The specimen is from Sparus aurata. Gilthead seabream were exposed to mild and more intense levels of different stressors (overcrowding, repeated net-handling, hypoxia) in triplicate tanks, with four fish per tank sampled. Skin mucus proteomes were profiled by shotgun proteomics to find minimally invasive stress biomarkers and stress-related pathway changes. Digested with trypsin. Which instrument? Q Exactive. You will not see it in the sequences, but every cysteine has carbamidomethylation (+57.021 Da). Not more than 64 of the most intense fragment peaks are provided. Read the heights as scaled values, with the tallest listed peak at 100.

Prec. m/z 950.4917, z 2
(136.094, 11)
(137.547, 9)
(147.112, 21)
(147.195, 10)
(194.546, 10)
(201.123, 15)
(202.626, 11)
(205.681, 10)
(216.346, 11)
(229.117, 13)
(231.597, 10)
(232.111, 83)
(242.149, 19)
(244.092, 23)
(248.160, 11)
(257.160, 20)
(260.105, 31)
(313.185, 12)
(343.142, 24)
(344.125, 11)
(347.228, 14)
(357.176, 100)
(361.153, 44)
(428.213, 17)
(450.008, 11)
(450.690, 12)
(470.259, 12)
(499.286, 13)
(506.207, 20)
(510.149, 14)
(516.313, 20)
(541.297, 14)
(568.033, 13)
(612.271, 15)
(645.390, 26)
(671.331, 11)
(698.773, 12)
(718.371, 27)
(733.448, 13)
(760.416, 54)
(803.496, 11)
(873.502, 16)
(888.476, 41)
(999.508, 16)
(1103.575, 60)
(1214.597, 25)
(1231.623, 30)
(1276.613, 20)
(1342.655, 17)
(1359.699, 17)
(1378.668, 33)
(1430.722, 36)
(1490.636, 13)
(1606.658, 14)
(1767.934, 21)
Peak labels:
b3+	357.176
y10+	1103.575
y8+	888.476
y13+	1430.722
y11+	1231.623
y6+	718.371
y11-NH3+	1214.597
int DQ	244.092
y1+	147.112
y2-H2O+	257.160
y4+	516.313
int QL	242.149
int DQLA	428.213
y12-NH3+	1342.655
y9-NH3+	999.508
a2+	201.123
b5+	541.297
b2+	229.117
y4-NH3+	499.286
b4+	470.259
int QLA	313.185
Best match: LDQLAQQSQGLSDQLQK (prob. 0.99)
Modifications: none; Backbone bonds with an ion: 10 of 16; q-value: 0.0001; Source protein: Golgin A2 (GOLGA2, A0A671V0P9); Protein's organism: Sparus aurata; Measured neutral mass: 1898.969 Da; Stretches of unproven order: L1-D2, S8-Q9, G10-L11, S12-D13, Q14-Q16